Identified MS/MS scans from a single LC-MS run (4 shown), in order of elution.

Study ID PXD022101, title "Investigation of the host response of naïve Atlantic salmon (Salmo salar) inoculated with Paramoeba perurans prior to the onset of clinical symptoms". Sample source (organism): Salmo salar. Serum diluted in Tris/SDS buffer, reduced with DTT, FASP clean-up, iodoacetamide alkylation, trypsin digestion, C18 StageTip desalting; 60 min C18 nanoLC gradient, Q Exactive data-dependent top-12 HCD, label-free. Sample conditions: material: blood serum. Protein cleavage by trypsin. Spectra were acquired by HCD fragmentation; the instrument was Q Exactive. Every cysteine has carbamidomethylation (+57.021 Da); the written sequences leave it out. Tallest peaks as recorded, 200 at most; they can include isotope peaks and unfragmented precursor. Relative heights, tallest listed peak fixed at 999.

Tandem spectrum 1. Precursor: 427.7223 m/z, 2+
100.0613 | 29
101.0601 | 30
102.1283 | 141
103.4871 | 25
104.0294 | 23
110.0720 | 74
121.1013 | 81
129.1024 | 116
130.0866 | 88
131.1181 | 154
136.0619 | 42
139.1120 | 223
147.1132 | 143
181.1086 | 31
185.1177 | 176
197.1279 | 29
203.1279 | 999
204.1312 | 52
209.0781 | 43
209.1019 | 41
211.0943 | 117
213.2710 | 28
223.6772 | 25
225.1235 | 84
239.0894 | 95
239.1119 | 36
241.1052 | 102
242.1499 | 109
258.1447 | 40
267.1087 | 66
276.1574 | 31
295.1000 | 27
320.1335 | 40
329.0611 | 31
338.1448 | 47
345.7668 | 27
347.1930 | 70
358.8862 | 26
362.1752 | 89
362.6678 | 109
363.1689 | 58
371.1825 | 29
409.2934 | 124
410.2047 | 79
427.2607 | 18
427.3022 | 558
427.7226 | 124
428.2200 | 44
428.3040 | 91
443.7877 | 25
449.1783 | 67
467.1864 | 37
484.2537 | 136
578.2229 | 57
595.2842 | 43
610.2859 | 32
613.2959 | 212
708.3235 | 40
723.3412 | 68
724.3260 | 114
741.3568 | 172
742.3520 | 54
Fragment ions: y1 = 147.1132, y2 = 276.1574, y3 = 347.1930, y4 = 484.2537, y5 = 613.2959, y6 = 741.3568, y6(2+) = 371.1825, b2 = 242.1499, b6 = 708.3235, y1-H2O = 129.1024, y1-NH3 = 130.0866, y2-H2O = 258.1447, y5-H2O = 595.2842, y6-H2O = 723.3412, y6-NH3 = 724.3260, y6-H2O(2+) = 362.1752, y6-NH3(2+) = 362.6678, b2-NH3 = 225.1235, precursor(2+) = 427.7226, internal-EHA-H2O = 320.1335, internal-EHA = 338.1448, internal-EHAE = 467.1864, H immonium = 110.0720, y6-NH3(2+) iso1 = 363.1689, precursor(2+) iso1 = 428.2200
Best match: IQEHAEK
How sure: 0.99
Modifications: none | Order taken from the database: none

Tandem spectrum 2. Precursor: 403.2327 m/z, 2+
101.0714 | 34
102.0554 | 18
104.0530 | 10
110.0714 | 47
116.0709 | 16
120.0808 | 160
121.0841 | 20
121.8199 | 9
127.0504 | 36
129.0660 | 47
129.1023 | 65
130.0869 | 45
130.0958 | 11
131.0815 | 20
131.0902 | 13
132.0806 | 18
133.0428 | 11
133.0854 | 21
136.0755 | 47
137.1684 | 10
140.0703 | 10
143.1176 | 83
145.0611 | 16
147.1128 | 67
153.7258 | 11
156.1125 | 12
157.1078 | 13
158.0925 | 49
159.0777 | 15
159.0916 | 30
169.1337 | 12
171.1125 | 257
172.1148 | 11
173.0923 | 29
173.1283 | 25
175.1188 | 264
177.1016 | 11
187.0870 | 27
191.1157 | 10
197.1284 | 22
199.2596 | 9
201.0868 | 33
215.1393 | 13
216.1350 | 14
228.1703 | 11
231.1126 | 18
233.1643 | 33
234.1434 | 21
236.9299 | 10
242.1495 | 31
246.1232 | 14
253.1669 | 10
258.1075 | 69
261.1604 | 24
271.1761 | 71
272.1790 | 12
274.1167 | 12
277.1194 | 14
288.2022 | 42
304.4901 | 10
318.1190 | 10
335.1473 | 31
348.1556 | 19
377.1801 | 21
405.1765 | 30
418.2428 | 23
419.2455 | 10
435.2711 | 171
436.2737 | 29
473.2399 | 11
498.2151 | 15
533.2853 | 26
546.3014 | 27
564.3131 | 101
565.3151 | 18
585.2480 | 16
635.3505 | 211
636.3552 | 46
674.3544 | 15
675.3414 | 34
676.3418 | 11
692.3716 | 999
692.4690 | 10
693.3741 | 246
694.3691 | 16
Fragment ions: y1 = 175.1188, y2 = 288.2022, y3 = 435.2711, y4 = 564.3131, y5 = 635.3505, y6 = 692.3716, b2 = 171.1125, b3 = 242.1495, y1-H2O = 157.1078, y1-NH3 = 158.0925, y2-NH3 = 271.1761, y3-NH3 = 418.2428, y4-H2O = 546.3014, y6-H2O = 674.3544, y6-NH3 = 675.3414, a2 = 143.1176, internal-GA-CO = 101.0714, internal-GA = 129.0660, internal-AE-CO = 173.0923, internal-AE = 201.0868, internal-FL-CO = 233.1643, internal-GAE = 258.1075, internal-FL = 261.1604, internal-EF = 277.1194, internal-AEF = 348.1556, internal-GAEF = 405.1765, E immonium = 102.0554, F immonium = 120.0808, F immonium iso1 = 121.0841, b2 iso1 = 172.1148, y2-NH3 iso1 = 272.1790, y3-NH3 iso1 = 419.2455, y3 iso1 = 436.2737, y4 iso1 = 565.3151, y5 iso1 = 636.3552, y6-NH3 iso1 = 676.3418, y6 iso1 = 693.3741
Best match: IGAEFLR
How sure: 0.99
Modifications: none | Order taken from the database: none

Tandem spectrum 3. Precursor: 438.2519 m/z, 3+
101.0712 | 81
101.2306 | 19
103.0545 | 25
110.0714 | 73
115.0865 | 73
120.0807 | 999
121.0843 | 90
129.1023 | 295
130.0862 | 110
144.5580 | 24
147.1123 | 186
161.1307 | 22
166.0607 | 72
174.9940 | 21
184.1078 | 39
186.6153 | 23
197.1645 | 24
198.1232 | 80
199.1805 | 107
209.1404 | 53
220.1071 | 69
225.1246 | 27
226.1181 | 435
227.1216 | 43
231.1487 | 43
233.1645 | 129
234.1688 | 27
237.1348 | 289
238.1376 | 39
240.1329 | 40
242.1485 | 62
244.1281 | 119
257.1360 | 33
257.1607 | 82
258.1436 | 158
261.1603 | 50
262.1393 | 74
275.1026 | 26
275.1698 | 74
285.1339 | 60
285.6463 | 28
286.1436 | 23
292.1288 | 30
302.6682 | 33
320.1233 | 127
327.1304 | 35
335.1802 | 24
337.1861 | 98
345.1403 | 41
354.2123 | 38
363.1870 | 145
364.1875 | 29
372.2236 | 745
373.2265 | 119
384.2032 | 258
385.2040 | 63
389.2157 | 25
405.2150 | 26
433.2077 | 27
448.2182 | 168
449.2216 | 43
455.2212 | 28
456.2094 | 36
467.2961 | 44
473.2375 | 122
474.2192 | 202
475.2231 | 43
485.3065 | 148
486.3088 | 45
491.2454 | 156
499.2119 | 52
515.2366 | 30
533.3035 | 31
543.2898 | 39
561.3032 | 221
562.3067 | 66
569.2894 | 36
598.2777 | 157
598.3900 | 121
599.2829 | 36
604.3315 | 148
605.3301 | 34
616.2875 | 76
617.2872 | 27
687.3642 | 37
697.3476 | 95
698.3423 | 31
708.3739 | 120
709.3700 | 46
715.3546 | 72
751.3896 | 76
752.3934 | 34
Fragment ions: y1 = 147.1123, y2 = 275.1698, y3 = 372.2236, y3(2+) = 186.6153, y4 = 485.3065, y5 = 598.3900, b2 = 237.1348, b3 = 384.2032, b4 = 515.2366, b5 = 616.2875, b6 = 715.3546, y1-H2O = 129.1023, y1-NH3 = 130.0862, y2-H2O = 257.1607, y2-NH3 = 258.1436, y3-H2O = 354.2123, y4-H2O = 467.2961, b5-H2O = 598.2777, b6-H2O = 697.3476, a2 = 209.1404, a6 = 687.3642, internal-PQ-CO = 198.1232, internal-PQ = 226.1181, internal-HF = 285.1339, Q immonium = 101.0712, H immonium = 110.0714, F immonium = 120.0807, F immonium iso1 = 121.0843, internal-PQ iso1 = 227.1216, b2 iso1 = 238.1376, y3 iso1 = 373.2265, b3 iso1 = 385.2040, y4 iso1 = 486.3088, b5-H2O iso1 = 599.2829, b5 iso1 = 617.2872
Best match: VHFMTVLLPQK
How sure: 0.99
Modifications: none | Order taken from the database: V1-H2

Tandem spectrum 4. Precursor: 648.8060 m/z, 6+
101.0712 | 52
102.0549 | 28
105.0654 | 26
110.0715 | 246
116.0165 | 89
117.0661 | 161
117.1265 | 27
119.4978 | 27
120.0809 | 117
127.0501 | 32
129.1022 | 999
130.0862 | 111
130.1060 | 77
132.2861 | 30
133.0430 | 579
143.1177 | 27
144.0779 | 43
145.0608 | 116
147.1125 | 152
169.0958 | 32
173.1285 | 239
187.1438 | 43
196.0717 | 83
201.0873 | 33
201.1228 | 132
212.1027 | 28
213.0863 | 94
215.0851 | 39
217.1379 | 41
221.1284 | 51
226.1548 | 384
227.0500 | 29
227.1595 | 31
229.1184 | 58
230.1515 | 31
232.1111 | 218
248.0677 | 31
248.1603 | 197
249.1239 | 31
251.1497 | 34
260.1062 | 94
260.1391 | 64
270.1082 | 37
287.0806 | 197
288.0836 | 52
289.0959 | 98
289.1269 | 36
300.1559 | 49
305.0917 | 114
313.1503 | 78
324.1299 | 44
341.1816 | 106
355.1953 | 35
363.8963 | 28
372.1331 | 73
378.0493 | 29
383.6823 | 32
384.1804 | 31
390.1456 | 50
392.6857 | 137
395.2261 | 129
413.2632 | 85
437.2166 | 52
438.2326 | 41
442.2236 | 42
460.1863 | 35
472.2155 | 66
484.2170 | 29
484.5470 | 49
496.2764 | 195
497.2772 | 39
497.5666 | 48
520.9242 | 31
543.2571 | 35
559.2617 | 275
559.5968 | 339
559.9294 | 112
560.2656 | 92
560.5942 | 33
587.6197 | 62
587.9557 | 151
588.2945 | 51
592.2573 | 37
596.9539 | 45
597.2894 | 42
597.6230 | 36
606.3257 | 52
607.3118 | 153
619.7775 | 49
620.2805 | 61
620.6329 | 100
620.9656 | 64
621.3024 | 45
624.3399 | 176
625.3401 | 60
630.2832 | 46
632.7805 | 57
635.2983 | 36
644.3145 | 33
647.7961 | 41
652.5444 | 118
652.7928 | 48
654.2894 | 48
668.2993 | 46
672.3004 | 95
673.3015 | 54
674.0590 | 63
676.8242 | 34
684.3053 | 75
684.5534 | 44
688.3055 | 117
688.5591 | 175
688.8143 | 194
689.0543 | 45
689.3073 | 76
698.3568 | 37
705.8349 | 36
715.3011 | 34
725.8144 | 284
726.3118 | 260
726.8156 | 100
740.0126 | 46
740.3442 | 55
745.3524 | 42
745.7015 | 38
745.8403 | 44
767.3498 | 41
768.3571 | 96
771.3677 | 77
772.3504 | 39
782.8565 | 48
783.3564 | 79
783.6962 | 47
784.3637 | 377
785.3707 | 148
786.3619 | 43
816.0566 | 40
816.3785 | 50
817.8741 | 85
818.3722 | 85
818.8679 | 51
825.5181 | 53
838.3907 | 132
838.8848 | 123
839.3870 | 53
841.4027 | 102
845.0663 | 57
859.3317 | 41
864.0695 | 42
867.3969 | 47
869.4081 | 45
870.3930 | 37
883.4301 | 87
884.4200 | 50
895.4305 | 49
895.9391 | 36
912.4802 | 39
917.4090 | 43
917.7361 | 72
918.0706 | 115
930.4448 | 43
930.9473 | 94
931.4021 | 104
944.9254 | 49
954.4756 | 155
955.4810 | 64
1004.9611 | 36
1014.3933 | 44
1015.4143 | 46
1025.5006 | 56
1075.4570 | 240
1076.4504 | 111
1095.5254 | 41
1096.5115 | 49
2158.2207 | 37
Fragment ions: y1 = 147.1125, y2 = 248.1603, y3 = 395.2261, y4 = 496.2764, y5 = 624.3399, y6 = 784.3637, y6(2+) = 392.6857, y7 = 883.4301, y7(2+) = 442.2236, y8 = 954.4756, y9 = 1025.5006, y29(3+) = 1095.5254, b2 = 145.0608, b3 = 305.0917, b10 = 1075.4570, b25(3+) = 917.4090, y1-H2O = 129.1022, y1-NH3 = 130.0862, y2-H2O = 230.1515, y5-H2O = 606.3257, y5-NH3 = 607.3118, y6-H2O(2+) = 383.6823, b2-H2O = 127.0501, b3-H2O = 287.0806, a2 = 117.0661, internal-PDG = 270.1082, internal-VEA = 300.1559, internal-HAD = 324.1299, internal-KPD = 341.1816, internal-CQT-H2O = 372.1331, internal-CQT = 390.1456, internal-DIHA = 437.2166, internal-KPDP = 438.2326, internal-CVEA = 460.1863, Q immonium = 101.0712, E immonium = 102.0549, H immonium = 110.0715, F immonium = 120.0809, C(cam) immonium = 133.0430, y1-H2O iso1 = 130.1060, b3-H2O iso1 = 288.0836, y6-H2O(2+) iso1 = 384.1804, y4 iso1 = 497.2772, y5 iso1 = 625.3401, y6 iso1 = 785.3707, b25(3+) iso1 = 917.7361, b25(3+) iso2 = 918.0706, y8 iso1 = 955.4810
Best match: GSCVEAMKPDPKPDGLSEHYDIHADIAAVCQTFTK
How sure: 0.90
Modifications: only the fixed ones | Order taken from the database: G1-S2, V4-A6, M7-D10, P11-D25